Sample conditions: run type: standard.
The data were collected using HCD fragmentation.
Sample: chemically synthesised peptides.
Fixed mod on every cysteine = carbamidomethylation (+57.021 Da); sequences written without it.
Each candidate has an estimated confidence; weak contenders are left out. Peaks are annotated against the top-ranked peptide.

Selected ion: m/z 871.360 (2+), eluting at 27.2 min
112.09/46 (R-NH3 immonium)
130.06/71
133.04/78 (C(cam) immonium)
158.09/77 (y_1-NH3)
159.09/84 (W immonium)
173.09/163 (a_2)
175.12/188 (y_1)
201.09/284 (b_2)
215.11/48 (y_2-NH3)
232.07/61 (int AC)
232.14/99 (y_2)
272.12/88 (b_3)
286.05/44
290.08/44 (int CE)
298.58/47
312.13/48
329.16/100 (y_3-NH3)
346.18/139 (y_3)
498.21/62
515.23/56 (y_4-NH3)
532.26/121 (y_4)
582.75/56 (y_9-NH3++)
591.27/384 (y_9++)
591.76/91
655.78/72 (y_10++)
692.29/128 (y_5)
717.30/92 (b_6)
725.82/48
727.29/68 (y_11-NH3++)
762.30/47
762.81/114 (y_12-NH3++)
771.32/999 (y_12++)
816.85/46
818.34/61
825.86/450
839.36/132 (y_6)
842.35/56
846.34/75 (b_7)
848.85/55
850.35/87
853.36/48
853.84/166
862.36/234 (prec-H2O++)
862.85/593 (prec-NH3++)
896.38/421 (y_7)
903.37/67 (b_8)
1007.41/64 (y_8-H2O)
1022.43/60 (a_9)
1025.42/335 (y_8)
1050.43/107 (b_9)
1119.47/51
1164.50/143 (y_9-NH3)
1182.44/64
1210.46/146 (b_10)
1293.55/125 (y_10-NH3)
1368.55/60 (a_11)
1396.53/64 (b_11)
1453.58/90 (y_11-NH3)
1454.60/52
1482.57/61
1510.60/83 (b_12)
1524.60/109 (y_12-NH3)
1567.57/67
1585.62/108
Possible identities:
* AEACEREGFCWNGR (0.99)
Mods: only the fixed ones; Precursor neutral mass: 1740.705 Da